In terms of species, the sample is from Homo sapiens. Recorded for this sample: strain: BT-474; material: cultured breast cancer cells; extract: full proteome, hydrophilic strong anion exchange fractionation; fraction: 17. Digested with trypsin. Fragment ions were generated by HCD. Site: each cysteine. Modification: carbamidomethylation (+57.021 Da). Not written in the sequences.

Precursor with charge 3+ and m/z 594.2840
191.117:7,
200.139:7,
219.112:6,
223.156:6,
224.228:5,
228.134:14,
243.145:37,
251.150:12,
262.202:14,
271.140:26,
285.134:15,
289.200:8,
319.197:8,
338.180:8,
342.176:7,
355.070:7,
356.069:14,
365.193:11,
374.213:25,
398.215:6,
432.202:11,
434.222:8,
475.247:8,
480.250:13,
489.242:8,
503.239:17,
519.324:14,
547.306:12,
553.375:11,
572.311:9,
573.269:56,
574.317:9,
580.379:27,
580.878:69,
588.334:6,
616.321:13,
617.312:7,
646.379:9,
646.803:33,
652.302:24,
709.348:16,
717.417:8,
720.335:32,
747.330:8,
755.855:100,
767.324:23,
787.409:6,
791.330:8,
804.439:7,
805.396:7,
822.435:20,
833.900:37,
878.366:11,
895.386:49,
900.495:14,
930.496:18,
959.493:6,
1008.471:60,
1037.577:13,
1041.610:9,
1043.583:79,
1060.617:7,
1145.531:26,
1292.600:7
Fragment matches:
y12 2+ 755.855
y8 1008.471
y9 2+ 573.269
y7 895.386
y14 2+ 833.900
a3 243.145
b11 2+ 646.803
y11 2+ 720.335
y9 1145.531
b3 271.140
y3 374.213
y5 652.302
y6 767.324
internal-AFFH 503.239
internal-FH 285.134
internal-GVA 228.134
internal-HL 251.150
internal-FFH 432.202
y7-NH3 878.366
b5 489.242
b11 1292.600
internal-AF-CO 191.117
b4 342.176
y13 2+ 805.396
internal-HL-CO 223.156
internal-AF 219.112
internal-FHL 398.215
Rank 1: [Carbamyl]-AGVAFFHLQDYDQAR
ID confidence: near certain, 99%
Chemical formula: C80H113N23O24 | Error: -1.5 ppm | Cleavages seen: 12 of 14 | Source protein: Tetratricopeptide repeat protein 9C (TTC9C, Q8N5M4) | Protein's organism: Homo sapiens | Measured neutral mass: 1779.830 Da | Order not shown by the fragments: Q13-R15